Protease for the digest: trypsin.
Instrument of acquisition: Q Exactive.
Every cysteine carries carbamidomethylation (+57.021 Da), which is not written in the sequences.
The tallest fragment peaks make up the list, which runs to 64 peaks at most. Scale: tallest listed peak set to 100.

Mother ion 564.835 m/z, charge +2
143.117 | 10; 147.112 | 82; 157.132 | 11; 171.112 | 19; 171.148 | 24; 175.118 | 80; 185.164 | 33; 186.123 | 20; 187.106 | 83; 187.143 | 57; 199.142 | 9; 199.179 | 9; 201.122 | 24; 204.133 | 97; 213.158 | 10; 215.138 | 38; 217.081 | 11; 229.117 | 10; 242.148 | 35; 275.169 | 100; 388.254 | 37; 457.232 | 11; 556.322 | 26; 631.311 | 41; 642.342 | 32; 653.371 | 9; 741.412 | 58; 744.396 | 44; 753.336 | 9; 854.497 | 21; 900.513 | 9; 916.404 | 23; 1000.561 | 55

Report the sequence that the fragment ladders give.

The precursor's neutral mass is 1127.655 Da, given m/z 564.835 and charge 2+.

y fragments, read from the C-terminus, starting with one water and one proton (19.018):
y1 147.112: +128.094 = K
y2 204.133: +57.021 = G
y3 275.169: +71.036 = A
y4 388.254: +113.085 = L/I
y? 1000.561: +612.307 = a stretch that the mass alone does not identify
Final y -> MH+: 128.10 = K

b fragments, read from the N-terminus, starting with one proton (1.007):
b2 186.123: +185.116 = a gap that could be G + K
b? 642.342: +456.219 = a stretch that the mass alone does not identify
b? 741.412: +99.070 = V
b? 854.497: +113.085 = L/I
Last b -> MH+ - H2O (whole peptide): 256.16 = a gap that could be K + Q

Given the precursor mass, the b ion at 186.123 and the y ion at 1000.561 break bonds that are 57.01 apart: G

Result: KG[gap 456.219]VLAGK, incomplete where a mass is shown. L stands for leucine or isoleucine, which have the same mass.

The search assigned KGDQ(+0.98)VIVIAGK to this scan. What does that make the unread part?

456.219 Da is DQ(+0.98)VI, whose residues add up to 456.222.
The whole peptide comes to 1127.655 Da, against 1127.655 measured.

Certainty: strong, 95%
Peaks accounted for: 147.112 -> y1, 185.164 -> VI-CO internal, 186.123 -> b2, 187.106 -> y2-NH3, 201.122 -> Q(+0.98)V-CO internal, 204.133 -> y2, 213.158 -> VI internal, 229.117 -> Q(+0.98)V internal, 242.148 -> IAG internal, 275.169 -> y3, 388.254 -> y4, 556.322 -> p-NH3 2+, 642.342 -> b6, 741.412 -> b7, 854.497 -> b8, 1000.561 -> y10